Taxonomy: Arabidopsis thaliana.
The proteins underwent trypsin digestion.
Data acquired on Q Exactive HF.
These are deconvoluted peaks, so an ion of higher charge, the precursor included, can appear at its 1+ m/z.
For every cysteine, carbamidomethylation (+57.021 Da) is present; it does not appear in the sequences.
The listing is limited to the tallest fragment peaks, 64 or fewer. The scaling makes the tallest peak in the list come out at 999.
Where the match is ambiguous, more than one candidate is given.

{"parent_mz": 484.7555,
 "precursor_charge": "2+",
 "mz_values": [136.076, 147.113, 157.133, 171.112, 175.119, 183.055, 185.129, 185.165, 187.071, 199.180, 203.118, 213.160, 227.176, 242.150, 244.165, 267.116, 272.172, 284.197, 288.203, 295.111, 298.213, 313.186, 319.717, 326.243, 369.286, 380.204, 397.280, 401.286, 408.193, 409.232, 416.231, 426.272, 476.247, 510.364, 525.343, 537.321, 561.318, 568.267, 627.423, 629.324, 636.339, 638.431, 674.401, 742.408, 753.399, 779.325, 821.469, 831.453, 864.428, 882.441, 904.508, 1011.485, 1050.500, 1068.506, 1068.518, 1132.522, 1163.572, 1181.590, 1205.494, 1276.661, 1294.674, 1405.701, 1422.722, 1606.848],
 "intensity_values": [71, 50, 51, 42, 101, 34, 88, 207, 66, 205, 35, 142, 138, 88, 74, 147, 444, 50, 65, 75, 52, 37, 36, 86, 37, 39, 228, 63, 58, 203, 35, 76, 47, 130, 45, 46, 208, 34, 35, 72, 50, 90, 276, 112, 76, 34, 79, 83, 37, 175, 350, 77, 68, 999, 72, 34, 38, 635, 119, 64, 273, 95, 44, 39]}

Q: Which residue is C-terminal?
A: Arginine [R].

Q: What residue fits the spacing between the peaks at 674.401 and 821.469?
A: Gap 147.068: phenylalanine (F), residue mass 147.068.

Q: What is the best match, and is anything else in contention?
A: M[Oxidation]FLCILR
Confidence: very strong, 99%

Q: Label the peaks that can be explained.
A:
175.119: y1
288.203: y2
401.286: y3
561.318: y4
674.401: y5
821.469: y6
295.111: b2
408.193: b3
267.116: a2
380.204: a3
476.247: parent-NH3^2+

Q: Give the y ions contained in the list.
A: y1, y2, y3, y4, y5 and y6.